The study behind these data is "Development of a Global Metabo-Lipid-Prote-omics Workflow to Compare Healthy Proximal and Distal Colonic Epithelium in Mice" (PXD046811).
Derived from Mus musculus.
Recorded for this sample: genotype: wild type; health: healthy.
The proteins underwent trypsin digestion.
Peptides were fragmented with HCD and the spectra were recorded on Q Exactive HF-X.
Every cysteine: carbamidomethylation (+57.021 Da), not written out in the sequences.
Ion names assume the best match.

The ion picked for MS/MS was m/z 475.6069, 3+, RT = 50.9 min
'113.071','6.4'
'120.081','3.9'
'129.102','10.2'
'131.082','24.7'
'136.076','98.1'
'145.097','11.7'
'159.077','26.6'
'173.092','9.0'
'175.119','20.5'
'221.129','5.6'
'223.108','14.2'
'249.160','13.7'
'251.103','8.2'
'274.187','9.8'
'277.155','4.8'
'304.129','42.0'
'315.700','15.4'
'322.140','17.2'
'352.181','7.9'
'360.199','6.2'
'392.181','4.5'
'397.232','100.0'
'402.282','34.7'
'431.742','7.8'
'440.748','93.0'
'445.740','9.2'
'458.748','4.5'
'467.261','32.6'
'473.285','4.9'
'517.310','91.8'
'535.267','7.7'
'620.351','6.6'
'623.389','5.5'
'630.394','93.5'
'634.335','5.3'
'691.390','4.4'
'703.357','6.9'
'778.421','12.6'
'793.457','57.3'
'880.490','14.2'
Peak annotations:
y1: 175.119
y2: 274.187
y4: 535.267
b7: 623.389
y5: 634.335
Proposed sequence: KVLPAGGPAVTCVR [0.90]
Modifications: only the fixed ones; Formula: C62H109N19O17S; Mass error: +1.3 ppm; Intensity explained: 5%; Bond coverage: 5 of 13; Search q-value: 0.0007; From protein: Inhibitor of carbonic anhydrase (Inhca, Q9DBD0); Species: Mus musculus; Order not shown by the fragments: K1-G7, P8-A9, T11-C12